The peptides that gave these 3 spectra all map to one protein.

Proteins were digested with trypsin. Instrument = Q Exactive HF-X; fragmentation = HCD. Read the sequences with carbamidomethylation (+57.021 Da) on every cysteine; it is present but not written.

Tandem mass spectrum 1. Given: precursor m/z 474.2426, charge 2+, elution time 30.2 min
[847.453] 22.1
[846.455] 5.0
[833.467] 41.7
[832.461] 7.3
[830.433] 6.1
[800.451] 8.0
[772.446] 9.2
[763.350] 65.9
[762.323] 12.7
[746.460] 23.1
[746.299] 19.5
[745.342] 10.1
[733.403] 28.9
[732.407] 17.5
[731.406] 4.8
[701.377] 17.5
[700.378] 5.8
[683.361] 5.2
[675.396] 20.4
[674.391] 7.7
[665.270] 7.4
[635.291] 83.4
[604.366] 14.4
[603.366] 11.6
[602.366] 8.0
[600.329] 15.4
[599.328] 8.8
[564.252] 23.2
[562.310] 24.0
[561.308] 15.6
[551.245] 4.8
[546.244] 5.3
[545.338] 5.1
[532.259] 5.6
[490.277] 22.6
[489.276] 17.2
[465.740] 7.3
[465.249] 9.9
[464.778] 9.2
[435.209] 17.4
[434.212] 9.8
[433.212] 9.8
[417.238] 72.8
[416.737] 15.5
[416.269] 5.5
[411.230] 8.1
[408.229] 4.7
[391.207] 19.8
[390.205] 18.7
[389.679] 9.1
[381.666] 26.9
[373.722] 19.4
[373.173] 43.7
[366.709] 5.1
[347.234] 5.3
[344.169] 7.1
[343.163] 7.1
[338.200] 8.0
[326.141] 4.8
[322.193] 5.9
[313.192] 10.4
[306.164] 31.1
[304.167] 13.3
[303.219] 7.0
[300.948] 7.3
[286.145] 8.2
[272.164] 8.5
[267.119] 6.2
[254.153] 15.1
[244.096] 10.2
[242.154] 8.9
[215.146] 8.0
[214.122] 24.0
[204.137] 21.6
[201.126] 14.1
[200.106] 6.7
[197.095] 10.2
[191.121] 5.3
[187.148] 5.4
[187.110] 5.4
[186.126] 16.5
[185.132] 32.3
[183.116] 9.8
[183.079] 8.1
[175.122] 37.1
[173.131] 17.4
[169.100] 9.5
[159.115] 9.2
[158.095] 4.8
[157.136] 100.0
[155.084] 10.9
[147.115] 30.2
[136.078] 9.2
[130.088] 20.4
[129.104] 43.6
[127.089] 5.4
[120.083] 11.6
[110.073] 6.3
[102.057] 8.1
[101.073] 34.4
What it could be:
1. ALQAEEMR	0.99
Ion assignments: 157.136 a2, 635.291 y5, 763.350 y6, 373.173 y6-H2O++, 175.122 y1, 101.073 imm Q, 185.132 b2, 306.164 y2, 564.252 y4, 435.209 y3, 313.192 b3, 745.342 y6-H2O, 102.057 imm E, 546.244 y4-H2O, 158.095 y1-NH3

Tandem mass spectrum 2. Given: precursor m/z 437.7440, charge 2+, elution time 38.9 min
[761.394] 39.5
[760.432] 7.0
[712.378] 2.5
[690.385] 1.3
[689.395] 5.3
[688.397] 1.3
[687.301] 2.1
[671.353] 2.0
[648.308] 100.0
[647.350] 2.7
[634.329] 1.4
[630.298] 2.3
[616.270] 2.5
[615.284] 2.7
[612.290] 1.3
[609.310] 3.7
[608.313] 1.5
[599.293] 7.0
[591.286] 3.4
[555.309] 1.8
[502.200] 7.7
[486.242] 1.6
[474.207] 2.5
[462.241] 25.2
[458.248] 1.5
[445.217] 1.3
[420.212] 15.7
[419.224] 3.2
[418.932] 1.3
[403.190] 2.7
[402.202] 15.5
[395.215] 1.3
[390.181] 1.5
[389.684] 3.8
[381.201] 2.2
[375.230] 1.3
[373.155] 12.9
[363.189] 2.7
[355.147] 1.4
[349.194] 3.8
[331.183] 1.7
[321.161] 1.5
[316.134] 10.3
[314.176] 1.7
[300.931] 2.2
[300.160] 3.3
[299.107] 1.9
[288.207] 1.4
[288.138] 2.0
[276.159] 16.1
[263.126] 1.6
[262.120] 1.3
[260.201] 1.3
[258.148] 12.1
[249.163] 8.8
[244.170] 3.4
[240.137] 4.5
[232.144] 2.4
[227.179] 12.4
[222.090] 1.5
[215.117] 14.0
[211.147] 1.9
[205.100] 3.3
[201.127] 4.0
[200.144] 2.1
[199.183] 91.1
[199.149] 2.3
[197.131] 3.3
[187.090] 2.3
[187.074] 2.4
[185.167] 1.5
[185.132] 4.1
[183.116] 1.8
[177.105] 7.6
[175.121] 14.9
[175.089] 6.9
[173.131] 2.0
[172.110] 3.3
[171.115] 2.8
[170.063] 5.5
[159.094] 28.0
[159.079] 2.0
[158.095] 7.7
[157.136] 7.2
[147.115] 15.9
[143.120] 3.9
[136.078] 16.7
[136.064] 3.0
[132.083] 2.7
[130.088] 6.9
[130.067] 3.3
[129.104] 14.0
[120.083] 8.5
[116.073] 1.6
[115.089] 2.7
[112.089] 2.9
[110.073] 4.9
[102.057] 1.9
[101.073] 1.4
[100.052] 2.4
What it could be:
1. IIGEWEK	0.99
Ion assignments: 648.308 y5, 199.183 a2, 761.394 y6, 159.094 imm W, 462.241 y3, 276.159 y2, 147.115 y1, 129.104 y1-H2O, 373.155 int GEW, 227.179 b2, 258.148 y2-H2O, 316.134 int EW, 502.200 int GEWE, 130.088 y1-NH3, 143.120 int IG-CO, 591.286 y4, 300.160 int IGE, 171.115 int IG, 187.074 int GE, 630.298 y5-H2O, 381.201 y6++, 159.079 int GE-CO, 288.138 int EW-CO, 102.057 imm E, 486.242 int IGEW, 355.147 int GEW-H2O, 445.217 y3-NH3

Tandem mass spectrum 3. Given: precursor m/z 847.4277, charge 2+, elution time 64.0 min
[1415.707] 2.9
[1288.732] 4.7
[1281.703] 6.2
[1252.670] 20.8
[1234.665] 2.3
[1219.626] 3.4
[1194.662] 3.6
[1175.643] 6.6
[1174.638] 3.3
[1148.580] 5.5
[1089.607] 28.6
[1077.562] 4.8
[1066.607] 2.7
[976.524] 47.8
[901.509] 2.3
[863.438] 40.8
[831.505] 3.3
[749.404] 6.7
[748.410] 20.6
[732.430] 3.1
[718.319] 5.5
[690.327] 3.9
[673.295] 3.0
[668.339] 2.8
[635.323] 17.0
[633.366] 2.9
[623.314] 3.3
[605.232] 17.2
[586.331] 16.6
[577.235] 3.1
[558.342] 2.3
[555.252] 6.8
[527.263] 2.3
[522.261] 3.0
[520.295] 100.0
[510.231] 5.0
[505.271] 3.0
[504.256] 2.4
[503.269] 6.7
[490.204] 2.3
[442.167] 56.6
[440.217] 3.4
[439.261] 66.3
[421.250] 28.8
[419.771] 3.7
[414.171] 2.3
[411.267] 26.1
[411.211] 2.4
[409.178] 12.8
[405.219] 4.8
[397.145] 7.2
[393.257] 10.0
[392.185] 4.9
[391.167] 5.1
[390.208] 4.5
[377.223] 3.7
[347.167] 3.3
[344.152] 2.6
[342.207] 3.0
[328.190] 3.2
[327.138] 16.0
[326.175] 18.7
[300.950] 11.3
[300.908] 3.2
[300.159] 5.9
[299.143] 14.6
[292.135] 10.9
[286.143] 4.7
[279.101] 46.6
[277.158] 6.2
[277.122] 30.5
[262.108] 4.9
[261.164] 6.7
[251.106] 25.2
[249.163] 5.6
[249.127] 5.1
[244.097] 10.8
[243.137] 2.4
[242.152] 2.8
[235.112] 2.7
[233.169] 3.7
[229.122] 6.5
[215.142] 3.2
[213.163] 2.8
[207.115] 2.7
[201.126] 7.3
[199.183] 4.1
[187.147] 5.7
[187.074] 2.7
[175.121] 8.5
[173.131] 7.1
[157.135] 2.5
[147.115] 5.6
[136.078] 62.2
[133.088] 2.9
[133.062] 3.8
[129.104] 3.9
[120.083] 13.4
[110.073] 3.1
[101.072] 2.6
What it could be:
1. DYYYLLDLDPTFR	0.90
Ion assignments: 520.295 y4, 136.078 imm Y, 442.167 b3, 976.524 y8, 279.101 b2, 863.438 y7, 1089.607 y9, 251.106 a2, 1252.670 y10, 748.410 y6, 326.175 int LDP, 605.232 b4, 635.323 y5, 327.138 int YY, 299.143 int YY-CO, 120.083 imm F, 175.121 y1, 201.126 int LD-CO, 503.269 y4-NH3, 229.122 int LD, 277.158 int YL, 249.163 int YL-CO, 718.319 b5, 249.127 int TF, 690.327 a5, 577.235 a4, 505.271 int YLLD, 342.207 int LLD, 344.152 int DLD, 1234.665 y10-H2O, 490.204 int YYY, 414.171 a3

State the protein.
ATP-dependent helicase/nuclease subunit A (addA, A0A291KE63, Brochothrix thermosphacta).

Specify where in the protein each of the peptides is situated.
DYYYLLDLDPTFR (134-146), ALQAEEMR (879-886), IIGEWEK (1193-1199).

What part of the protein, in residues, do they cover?
2%, that is 28 of 1243 residues.